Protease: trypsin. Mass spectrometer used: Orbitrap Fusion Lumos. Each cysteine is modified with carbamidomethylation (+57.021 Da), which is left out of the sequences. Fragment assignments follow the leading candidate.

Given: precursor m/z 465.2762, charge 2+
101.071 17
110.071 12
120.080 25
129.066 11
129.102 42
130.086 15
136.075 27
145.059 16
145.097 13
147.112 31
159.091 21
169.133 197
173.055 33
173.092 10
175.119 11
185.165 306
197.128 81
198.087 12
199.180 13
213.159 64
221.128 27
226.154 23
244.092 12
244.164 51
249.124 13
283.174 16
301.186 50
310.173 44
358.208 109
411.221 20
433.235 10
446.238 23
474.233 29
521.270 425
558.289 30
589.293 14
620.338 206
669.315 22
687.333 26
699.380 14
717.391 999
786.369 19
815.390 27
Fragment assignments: 147.11 is y1, 244.16 is y2, 301.19 is y3, 358.21 is y4, 521.27 is y5, 620.34 is y6, 717.39 is y7, 213.16 is b2, 129.10 is y1-H2O, 130.09 is y1-NH3, 226.15 is y2-H2O, 283.17 is y3-H2O, 185.17 is a2, 169.13 is internal PV-CO, 197.13 is internal PV, 474.23 is internal PVYGG, 136.08 is imm Y
Sequence: VLPVYGGPK
Estimated confidence: firm, 99%
Mods: none | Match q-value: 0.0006 | Order taken from the database: V1-L2